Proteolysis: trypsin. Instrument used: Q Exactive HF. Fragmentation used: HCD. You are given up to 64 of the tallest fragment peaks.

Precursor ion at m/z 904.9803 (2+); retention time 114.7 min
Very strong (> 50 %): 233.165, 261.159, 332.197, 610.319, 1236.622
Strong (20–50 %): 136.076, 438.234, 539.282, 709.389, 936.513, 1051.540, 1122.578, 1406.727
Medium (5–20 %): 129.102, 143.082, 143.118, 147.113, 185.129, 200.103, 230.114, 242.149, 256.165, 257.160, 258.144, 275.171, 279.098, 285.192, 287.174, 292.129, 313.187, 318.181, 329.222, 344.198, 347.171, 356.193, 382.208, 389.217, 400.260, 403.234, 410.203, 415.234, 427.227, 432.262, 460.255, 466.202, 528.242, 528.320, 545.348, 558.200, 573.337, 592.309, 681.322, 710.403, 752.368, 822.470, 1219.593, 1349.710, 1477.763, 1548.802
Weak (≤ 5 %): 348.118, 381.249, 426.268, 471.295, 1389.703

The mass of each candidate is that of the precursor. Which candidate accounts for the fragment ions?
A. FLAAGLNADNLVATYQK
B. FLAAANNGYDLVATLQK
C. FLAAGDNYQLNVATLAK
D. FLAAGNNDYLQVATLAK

Selected: A, FLAAGLNADNLVATYQK. b and y ions matched: 20 for A, 8 for B, 9 for C and 9 for D.

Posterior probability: 99%
Peak assignments: y1-H2O at 129.102 | immonium Y at 136.076 | AA internal at 143.082 | y1 at 147.113 | LA internal at 185.129 | AAG internal at 200.103 | a2 at 233.165 | AGL internal at 242.149 | LAA internal at 256.165 | y2-H2O at 257.160 | y2-NH3 at 258.144 | b2 at 261.159 | y2 at 275.171 | YQ internal at 292.129 | LAAG internal at 313.187 | b3 at 332.197 | AGLN internal at 356.193 | b4 at 403.234 | a5 at 432.262 | y3 at 438.234 | b5 at 460.255 | y4 at 539.282 | a6 at 545.348 | b6 at 573.337 | y5-H2O at 592.309 | y5 at 610.319 | y6 at 709.389 | y7 at 822.470 | y8 at 936.513 | y9 at 1051.540 | y10 at 1122.578 | y11-NH3 at 1219.593 | y11 at 1236.622 | y12 at 1349.710 | y13-NH3 at 1389.703 | y13 at 1406.727 | y14 at 1477.763 | y15 at 1548.802